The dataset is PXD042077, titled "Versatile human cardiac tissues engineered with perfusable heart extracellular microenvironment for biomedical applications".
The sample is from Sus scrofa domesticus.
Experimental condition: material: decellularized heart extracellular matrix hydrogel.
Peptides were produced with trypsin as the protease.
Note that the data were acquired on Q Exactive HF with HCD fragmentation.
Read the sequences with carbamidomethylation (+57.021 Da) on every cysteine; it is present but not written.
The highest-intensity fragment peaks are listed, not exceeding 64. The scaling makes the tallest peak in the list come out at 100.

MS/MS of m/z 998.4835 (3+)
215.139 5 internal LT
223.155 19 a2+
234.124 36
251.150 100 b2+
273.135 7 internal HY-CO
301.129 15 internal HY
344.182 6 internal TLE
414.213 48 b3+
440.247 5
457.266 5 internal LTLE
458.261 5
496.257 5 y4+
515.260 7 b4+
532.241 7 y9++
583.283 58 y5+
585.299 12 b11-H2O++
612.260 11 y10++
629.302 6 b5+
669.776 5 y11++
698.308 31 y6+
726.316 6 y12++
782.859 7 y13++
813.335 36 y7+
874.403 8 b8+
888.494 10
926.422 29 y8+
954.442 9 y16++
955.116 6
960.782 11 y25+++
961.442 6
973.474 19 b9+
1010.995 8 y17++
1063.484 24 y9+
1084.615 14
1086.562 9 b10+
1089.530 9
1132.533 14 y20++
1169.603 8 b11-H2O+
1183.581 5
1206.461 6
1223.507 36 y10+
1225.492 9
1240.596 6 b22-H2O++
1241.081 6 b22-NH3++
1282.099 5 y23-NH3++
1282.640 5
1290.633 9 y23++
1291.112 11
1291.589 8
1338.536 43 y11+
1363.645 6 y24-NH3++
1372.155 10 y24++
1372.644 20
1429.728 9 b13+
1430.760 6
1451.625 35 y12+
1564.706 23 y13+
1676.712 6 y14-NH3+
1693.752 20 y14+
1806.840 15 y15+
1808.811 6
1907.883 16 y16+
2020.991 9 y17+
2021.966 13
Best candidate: IHYTNTSGVLTLEILDCHIDDSGTYR (99%)
Modified residues: only the fixed ones
Formula: C129H201N35O45S
Error: +1.7 ppm
Matched intensity: 81%
Cleavages seen: 21 of 25
Precursor neutral mass: 2992.429 Da
Residues the ladder does not order: S7-G8, G23-R26